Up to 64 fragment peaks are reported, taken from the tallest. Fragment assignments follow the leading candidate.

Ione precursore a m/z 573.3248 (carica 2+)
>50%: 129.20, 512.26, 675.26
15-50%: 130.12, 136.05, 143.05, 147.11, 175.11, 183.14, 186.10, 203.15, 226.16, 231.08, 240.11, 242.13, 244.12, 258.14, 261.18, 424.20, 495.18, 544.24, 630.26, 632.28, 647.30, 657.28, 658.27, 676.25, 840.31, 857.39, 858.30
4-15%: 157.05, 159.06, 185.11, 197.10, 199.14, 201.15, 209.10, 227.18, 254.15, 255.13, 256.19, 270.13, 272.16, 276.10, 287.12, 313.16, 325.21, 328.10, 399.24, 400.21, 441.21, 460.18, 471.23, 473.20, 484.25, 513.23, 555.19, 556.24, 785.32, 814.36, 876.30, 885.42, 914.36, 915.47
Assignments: 147.11 [y1 +K] | 261.18 [y2 +N] | 471.23 [y4 +PI] | 328.10 [b2 +[+43.0058]-RQ] | 441.21 [b3 +L] | 512.26 [b4 +A] | 675.26 [b5 +Y] | 885.42 [b7 +PI] | 129.20 [y1-H2O] | 244.12 [y2-NH3] | 424.20 [b3-NH3] | 495.18 [b4-NH3] | 657.28 [b5-H2O] | 658.27 [b5-NH3] | 136.05 [immonium Y] | 513.23 [b4 M+1] | 676.25 [b5 M+1]
Call: [+43.0058]-RQLAYPINK
How sure: 0.75
Observed mass: 1144.635 Da

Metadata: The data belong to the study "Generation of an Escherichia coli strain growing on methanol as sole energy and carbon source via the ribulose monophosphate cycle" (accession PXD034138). Source organism: Escherichia coli. Sample details: material: cells. Digestion of the proteins employed trypsin. Instrument for these spectra: Orbitrap Fusion Lumos. Low-resolution MS/MS; allow 0.5 m/z on fragment masses.